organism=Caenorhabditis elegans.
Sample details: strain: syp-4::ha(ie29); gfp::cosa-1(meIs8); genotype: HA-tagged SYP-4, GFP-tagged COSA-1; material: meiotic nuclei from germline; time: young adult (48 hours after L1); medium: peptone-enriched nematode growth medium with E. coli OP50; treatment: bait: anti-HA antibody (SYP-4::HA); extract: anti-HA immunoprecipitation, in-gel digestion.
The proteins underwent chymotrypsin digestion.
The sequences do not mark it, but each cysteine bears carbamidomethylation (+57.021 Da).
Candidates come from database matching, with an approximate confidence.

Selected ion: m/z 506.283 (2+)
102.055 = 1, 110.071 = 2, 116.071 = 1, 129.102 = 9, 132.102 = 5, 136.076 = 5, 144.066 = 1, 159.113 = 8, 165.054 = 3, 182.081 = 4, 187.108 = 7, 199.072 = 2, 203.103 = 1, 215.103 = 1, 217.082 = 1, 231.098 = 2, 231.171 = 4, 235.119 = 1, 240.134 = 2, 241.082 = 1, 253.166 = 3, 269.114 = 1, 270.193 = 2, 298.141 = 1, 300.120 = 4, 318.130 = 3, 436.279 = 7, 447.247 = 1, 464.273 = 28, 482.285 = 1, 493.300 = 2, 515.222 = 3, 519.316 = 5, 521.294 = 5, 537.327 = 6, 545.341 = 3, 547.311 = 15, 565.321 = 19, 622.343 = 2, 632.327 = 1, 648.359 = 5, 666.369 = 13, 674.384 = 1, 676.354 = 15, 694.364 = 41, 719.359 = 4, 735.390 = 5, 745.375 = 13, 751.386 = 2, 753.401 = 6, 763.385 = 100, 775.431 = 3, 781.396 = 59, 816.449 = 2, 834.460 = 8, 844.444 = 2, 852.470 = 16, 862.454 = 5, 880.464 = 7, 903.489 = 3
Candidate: IRGHTESVL
Chance of being right: 0.99
PTMs: none
Monoisotopic mass: 1010.5509 Da
Bonds covered: 6 of 8
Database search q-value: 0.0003
Protein: U3 small nucleolar RNA-associated protein 13 C-terminal domain-containing protein (CELE_Y53C12B.1, O18215)
Protein positions: 356-364
Organism: Caenorhabditis elegans
Neutral mass: 1010.551 Da
Explained peaks:
102.055 = 1 E immonium, 110.071 = 2 H immonium, 116.071 = 1 n/a, 129.102 = 9 n/a, 132.102 = 5 y1, 136.076 = 5 n/a, 144.066 = 1 n/a, 159.113 = 8 SV-CO internal, 165.054 = 3 n/a, 182.081 = 4 n/a, 187.108 = 7 SV internal, 199.072 = 2 ES-H2O internal, 203.103 = 1 TE-CO internal, 215.103 = 1 n/a, 217.082 = 1 ES internal, 231.098 = 2 TE internal, 231.171 = 4 y2, 235.119 = 1 n/a, 240.134 = 2 n/a, 241.082 = 1 n/a, 253.166 = 3 b2-NH3, 269.114 = 1 n/a, 270.193 = 2 b2, 298.141 = 1 n/a, 300.120 = 4 TES-H2O internal, 318.130 = 3 TES internal, 436.279 = 7 a4, 447.247 = 1 y4, 464.273 = 28 b4, 482.285 = 1 n/a, 493.300 = 2 n/a, 515.222 = 3 n/a, 519.316 = 5 n/a, 521.294 = 5 n/a, 537.327 = 6 a5, 545.341 = 3 n/a, 547.311 = 15 b5-H2O, 565.321 = 19 b5, 622.343 = 2 n/a, 632.327 = 1 n/a, 648.359 = 5 n/a, 666.369 = 13 a6, 674.384 = 1 n/a, 676.354 = 15 b6-H2O, 694.364 = 41 b6, 719.359 = 4 n/a, 735.390 = 5 n/a, 745.375 = 13 n/a, 751.386 = 2 n/a, 753.401 = 6 a7, 763.385 = 100 b7-H2O, 775.431 = 3 n/a, 781.396 = 59 b7, 816.449 = 2 n/a, 834.460 = 8 n/a, 844.444 = 2 n/a, 852.470 = 16 a8, 862.454 = 5 b8-H2O, 880.464 = 7 b8, 903.489 = 3 n/a